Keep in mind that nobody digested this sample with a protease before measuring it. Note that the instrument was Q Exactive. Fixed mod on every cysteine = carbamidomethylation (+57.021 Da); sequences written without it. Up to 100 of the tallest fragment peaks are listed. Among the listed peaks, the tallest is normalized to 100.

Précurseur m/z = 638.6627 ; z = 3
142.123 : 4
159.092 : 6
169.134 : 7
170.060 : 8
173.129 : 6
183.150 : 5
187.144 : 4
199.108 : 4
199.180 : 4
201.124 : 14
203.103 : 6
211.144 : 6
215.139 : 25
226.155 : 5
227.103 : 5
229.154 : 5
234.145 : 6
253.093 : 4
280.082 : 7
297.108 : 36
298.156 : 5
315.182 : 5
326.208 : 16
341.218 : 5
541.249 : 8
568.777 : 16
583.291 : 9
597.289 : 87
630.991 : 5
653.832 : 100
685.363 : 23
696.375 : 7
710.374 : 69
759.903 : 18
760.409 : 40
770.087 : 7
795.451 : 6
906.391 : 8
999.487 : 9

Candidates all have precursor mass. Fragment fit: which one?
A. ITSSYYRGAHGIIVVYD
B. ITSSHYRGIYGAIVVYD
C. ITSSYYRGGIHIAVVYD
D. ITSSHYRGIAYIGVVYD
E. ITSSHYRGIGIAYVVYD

A, peptide ITSSYYRGAHGIIVVYD. Per candidate, the matched b and y ions number 8 for A, 5 for B, 4 for C, 4 for D and 4 for E.

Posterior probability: 99%
Peak identities: a2+ (187.144), b2+ (215.139), y2+ (297.108), b10++ (568.777), b11++ (597.289), b12++ (653.832), b13++ (710.374), b14++ (759.903), b9+ (999.487)